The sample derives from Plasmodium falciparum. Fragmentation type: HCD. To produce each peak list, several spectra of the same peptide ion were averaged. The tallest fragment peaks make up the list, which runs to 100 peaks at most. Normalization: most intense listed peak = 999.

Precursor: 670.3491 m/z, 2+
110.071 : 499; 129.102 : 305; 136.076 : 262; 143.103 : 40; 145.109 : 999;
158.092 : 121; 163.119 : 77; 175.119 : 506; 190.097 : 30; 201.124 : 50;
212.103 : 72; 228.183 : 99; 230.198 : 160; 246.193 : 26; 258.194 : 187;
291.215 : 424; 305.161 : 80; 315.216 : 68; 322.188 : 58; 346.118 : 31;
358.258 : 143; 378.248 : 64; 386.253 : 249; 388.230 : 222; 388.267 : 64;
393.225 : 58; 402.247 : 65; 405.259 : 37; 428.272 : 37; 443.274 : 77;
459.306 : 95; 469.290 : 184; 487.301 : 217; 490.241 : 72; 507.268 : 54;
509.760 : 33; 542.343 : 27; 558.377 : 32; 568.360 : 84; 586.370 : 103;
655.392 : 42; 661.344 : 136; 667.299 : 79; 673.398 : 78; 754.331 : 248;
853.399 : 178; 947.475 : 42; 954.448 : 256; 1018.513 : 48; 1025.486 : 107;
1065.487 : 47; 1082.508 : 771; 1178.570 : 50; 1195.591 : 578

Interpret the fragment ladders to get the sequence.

A precursor at m/z 670.3491 with charge 2+ means a neutral mass of 1338.684 Da.

y ions, from the C-terminus, starting at water plus a proton (19.018):
y1 175.119: +156.101 = R
y2 322.188: +147.069 = F
y3 393.225: +71.037 = A
y4 507.268: +114.043 = N
y 667.299: +160.031 = possibly C + G
y 754.331: +87.032 = S
y 853.399: +99.068 = V
y 954.448: +101.049 = T
y 1025.486: +71.038 = A
y 1082.508: +57.022 = G
The gap from the last y ion to the whole peptide (MH+) is 257.18, which corresponds to L/I with the terminal +144.10

The b series is read from the N-terminus and starts from a proton (1.007):
b1 258.194: +257.187 = L/I with the terminal +144.10
b2 315.216: +57.022 = G
b3 386.253: +71.037 = A
b4 487.301: +101.048 = T
b5 586.370: +99.069 = V
b6 673.398: +87.028 = S
b 947.475: +274.077 = a gap (residues unknown)
b 1018.513: +71.038 = A
Last b -> MH+ - H2O (whole peptide): 303.17 = possibly F + R

Reading, N- to C-terminus: (+144.10)-LGATVS[gap 160.031]NAFR (unresolved stretches are given as masses). Leu and Ile weigh the same, so both are written L.

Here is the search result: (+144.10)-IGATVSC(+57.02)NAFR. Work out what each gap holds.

160.031 = C(+57.02) (calculated 160.031)
The peptide's calculated mass is 1338.684 Da.

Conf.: very high, 99%
Matched peaks: 145.109 = tag ion | 158.092 = y1-NH3 | 175.119 = y1 | 201.124 = internal-TV | 230.198 = a1 | 258.194 = b1 | 305.161 = y2-NH3 | 315.216 = b2 | 322.188 = y2 | 346.118 = internal-C(+57.02)NA | 358.258 = a3 | 386.253 = b3 | 393.225 = y3 | 459.306 = a4 | 469.290 = b4-H2O | 487.301 = b4 | 490.241 = y4-NH3 | 507.268 = y4 | 558.377 = a5 | 568.360 = b5-H2O | 586.370 = b5 | 655.392 = b6-H2O | 661.344 = precursor-H2O^2 | 667.299 = y5 | 673.398 = b6 | 754.331 = y6 | 853.399 = y7 | 947.475 = b8 | 954.448 = y8 | 1018.513 = b9 | 1025.486 = y9 | 1065.487 = y10-NH3 | 1082.508 = y10